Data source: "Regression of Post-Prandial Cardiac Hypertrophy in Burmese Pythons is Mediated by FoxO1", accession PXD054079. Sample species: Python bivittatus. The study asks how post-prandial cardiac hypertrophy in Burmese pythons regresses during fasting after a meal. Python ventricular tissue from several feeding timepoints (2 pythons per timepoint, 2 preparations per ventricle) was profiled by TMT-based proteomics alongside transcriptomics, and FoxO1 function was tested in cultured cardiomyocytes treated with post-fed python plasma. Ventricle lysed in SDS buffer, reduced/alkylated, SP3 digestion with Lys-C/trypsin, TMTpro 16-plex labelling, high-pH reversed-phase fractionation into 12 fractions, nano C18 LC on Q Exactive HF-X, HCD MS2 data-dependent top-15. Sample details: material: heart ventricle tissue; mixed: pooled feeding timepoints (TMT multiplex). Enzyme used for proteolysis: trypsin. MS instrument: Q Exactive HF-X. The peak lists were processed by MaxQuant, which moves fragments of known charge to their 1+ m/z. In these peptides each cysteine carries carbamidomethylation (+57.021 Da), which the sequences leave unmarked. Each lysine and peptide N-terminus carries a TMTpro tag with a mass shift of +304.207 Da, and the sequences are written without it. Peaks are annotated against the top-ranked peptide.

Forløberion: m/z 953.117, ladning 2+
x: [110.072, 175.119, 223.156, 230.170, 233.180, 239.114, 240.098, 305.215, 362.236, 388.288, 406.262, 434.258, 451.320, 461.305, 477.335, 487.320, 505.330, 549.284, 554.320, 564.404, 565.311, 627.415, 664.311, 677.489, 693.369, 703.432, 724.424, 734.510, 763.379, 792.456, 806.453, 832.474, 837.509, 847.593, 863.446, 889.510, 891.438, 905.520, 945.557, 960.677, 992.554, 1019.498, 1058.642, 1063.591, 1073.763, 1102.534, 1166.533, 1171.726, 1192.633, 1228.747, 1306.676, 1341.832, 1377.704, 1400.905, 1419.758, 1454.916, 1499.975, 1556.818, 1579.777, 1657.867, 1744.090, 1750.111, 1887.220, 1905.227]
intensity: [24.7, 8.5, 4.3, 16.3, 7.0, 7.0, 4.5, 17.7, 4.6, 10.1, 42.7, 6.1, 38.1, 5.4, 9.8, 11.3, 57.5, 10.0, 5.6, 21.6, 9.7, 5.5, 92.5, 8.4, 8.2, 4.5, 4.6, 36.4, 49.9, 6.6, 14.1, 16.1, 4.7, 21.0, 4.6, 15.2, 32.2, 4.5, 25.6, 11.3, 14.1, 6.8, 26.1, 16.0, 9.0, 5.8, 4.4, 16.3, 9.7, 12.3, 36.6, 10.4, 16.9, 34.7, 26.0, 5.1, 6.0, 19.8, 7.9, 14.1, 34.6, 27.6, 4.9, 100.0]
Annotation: 451.320 = y1+ +K, 564.404 = y2+ +L, 677.489 = y3+ +L, 734.510 = y4+ +G, 847.593 = y5+ +L, 960.677 = y6+ +L, 1073.763 = y7+ +L, 1400.905 = y10+ +PTE, 1499.975 = y11+ +V, 406.262 = b1+ +T, 505.330 = b2+ +V, 703.432 = b4+ +PT, 832.474 = b5+ +E, 945.557 = b6+ +L, 1058.642 = b7+ +L, 1171.726 = b8+ +L, 1228.747 = b9+ +G, 1341.832 = b10+ +L, 1454.916 = b11+ +L, 487.320 = b2-H2O+, 477.335 = a2+, 1905.227 = parent+, 554.320 = internal PTELL, 305.215 = cleaved tag
Potential peptides:
- TVPTELLLGLLK (prob. 0.99)
Modifications: only the fixed ones | Bonds covered: 10 of 11 | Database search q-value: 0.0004 | Measured neutral mass: 1904.219 Da | Order taken from the database: P3-T4